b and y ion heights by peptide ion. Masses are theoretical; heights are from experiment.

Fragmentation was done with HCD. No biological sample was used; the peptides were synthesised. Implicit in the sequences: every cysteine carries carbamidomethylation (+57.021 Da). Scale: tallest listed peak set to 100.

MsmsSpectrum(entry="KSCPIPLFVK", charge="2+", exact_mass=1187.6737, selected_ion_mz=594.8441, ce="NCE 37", mass_to_charge=np.array([1060.586,1042.575,973.554,943.507,813.523,796.439,716.471,683.354,603.386,586.302,506.334,487.281,473.218,393.250,376.165,342.181,293.655,246.181,216.134,147.113]), intensity=np.array([11,3,6,15,25,34,5,2,100,37,5,2,2,26,10,14,7,30,7,46]), label=["y9","b9","y8","b8","y7","b7","y6","b6","y5","b5","y4","y8^2","b4","y3","b3","b6^2","b5^2","y2","b2","y1"])

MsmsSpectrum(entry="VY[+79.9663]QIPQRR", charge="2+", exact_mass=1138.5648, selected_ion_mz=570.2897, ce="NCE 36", mass_to_charge=np.array([1040.504,965.460,797.474,669.415,584.248,556.331,520.755,471.164,459.279,399.241,343.105,335.211,331.220,278.669,175.119]), intensity=np.array([3,5,2,6,10,84,19,100,5,30,47,16,3,38,38]), label=["y7","b7","y6","y5","b4","y4","y7^2","b3","y3","y6^2","b2","y5^2","y2","y4^2","y1"])

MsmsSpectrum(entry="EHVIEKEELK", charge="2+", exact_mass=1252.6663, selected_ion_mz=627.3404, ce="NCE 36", mass_to_charge=np.array([994.484,987.572,888.504,865.441,775.420,736.399,646.377,608.304,562.819,518.282,479.261,389.239,366.177,267.109,260.197,147.113]), intensity=np.array([5,37,52,5,21,2,18,5,13,13,7,8,52,100,20,22]), label=["b8","y8","y7","b7","y6","b6","y5","b5","y9^2","y4","b4","y3","b3","b2","y2","y1"])

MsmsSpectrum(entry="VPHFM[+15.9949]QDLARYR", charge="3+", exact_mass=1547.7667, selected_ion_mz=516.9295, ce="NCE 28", mass_to_charge=np.array([871.377,725.356,676.830,608.301,534.766,339.706,334.187,197.128]), intensity=np.array([4,33,100,83,17,54,12,17]), label=["b7","y11^2","y10^2","y9^2","y8^2","y5^2","b3","b2"])

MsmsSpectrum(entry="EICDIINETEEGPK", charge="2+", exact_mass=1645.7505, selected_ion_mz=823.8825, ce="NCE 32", mass_to_charge=np.array([1404.631,1244.600,1129.573,1016.490,903.405,789.362,702.819,660.320,631.276,559.272,518.192,430.230,403.165,301.187,244.166,243.134,147.113]), intensity=np.array([22,28,22,100,91,19,2,26,10,12,28,22,6,38,7,13,2]), label=["y12","y11","y10","y9","y8","y7","y12^2","y6","b5","y5","b4","y4","b3","y3","y2","b2","y1"])

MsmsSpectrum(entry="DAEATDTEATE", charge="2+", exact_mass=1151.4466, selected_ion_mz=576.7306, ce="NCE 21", mass_to_charge=np.array([966.390,904.353,837.347,766.310,603.226,488.199,387.151,316.114,249.108,187.071,148.060]), intensity=np.array([16,60,27,19,29,8,48,100,47,97,6]), label=["y9","b9","y8","y7","b6","b5","b4","b3","y2","b2","y1"])

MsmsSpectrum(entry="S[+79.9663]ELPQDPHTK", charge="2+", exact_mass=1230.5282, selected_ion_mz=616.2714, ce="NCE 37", mass_to_charge=np.array([935.495,822.410,725.358,597.299,482.272,468.251,411.709,410.132,385.219,297.048,248.160,147.113]), intensity=np.array([3,84,9,11,100,3,41,13,11,24,11,3]), label=["y8","y7","y6","y5","y4","y8^2","y7^2","b3","y3","b2","y2","y1"])

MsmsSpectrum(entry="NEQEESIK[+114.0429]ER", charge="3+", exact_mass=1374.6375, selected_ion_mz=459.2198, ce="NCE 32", mass_to_charge=np.array([1004.501,875.458,746.416,717.269,659.383,630.237,546.299,502.754,438.233,373.711,372.151,330.195,304.162,273.653,244.093,175.119]), intensity=np.array([7,17,33,2,21,4,100,2,1,5,7,6,42,7,11,17]), label=["y7","y6","y5","b6","y4","b5","y3","y7^2","y6^2","y5^2","b3","y4^2","y2","y3^2","b2","y1"])

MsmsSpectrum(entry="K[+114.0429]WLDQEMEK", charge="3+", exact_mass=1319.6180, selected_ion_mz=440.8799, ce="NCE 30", mass_to_charge=np.array([892.408,785.394,779.324,664.297,657.336,542.309,536.238,429.224,407.196,276.155,215.116,147.113]), intensity=np.array([22,8,100,26,15,19,44,59,52,27,9,62]), label=["y7","b5","y6","y5","b4","b3","y4","b2","y3","y2","b2^2","y1"])

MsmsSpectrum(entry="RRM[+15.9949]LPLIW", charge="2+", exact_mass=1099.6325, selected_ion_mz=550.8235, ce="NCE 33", mass_to_charge=np.array([896.550,783.466,641.402,573.329,528.318,448.779,392.237,335.694,318.181,313.210,287.168,205.097]), intensity=np.array([8,7,11,14,28,100,60,4,53,5,5,95]), label=["b7","b6","y5","b4","y4","b7^2","b6^2","b5^2","y2","b2","b4^2","y1"])

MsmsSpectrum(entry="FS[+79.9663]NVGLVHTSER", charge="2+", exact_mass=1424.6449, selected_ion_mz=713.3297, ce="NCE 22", mass_to_charge=np.array([997.543,934.418,898.474,841.453,797.359,728.369,698.291,639.796,629.300,556.296,528.185,499.275,492.241,429.117,391.194,304.162,175.119]), intensity=np.array([16,10,100,12,4,62,5,14,79,46,23,5,33,7,14,4,12]), label=["y9","b8","y8","y7","b7","y6","b6","y11^2","y5","y10^2","b4","y9^2","y4","b3","y3","y2","y1"])